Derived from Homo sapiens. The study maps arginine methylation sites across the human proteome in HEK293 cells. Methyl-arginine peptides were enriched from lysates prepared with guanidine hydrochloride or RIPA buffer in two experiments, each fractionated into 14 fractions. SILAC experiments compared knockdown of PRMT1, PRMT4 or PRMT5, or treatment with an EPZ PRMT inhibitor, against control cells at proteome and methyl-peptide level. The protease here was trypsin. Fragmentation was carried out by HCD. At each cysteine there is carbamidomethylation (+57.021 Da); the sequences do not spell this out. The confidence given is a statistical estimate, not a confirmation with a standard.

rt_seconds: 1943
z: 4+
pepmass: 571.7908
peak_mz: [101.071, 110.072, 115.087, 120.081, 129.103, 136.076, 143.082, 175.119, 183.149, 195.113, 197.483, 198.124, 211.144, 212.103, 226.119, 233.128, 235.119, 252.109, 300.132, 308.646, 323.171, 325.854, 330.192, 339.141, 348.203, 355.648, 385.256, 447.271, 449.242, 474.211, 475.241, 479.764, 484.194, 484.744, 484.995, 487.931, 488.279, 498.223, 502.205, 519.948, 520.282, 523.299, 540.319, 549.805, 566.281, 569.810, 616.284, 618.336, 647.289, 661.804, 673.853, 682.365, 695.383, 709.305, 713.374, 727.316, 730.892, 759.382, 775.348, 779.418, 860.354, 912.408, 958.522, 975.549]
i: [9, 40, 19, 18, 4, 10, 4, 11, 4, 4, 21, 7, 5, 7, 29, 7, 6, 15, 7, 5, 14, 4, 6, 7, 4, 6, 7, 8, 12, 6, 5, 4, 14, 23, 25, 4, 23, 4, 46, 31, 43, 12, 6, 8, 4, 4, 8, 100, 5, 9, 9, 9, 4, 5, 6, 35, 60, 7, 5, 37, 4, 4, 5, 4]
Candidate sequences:
#1 HNSYPQPPQPYPAQRPPGPR [0.99]
Modifications: none; Monoisotopic mass: 2283.1297 Da; Bonds covered: 12 of 19; Organism: Homo sapiens; Measured neutral mass: 2283.134 Da
Assignments: 101.071 imm(Q) | 110.072 imm(H) | 136.076 imm(Y) | 175.119 y1 | 195.113 internal-PP | 198.124 internal-PQ-CO | 226.119 internal-PQ | 252.109 b2 | 300.132 b5^2 | 323.171 internal-PQP | 325.854 y9^3 | 339.141 b3 | 355.648 b6-NH3^2 | 474.211 a4 | 479.764 y9-NH3^2 | 484.194 b4-H2O | 488.279 y9^2 | 502.205 b4 | 519.948 y14^3 | 520.282 y14^3 iso1 | 523.299 y5 | 569.810 y10^2 | 618.336 y11^2 | 673.853 y12-NH3^2 | 682.365 y12^2 | 709.305 b6-H2O | 713.374 internal-PYPAQR | 727.316 b6 | 730.892 y13^2 | 779.418 y14^2 | 958.522 y9-NH3 | 975.549 y9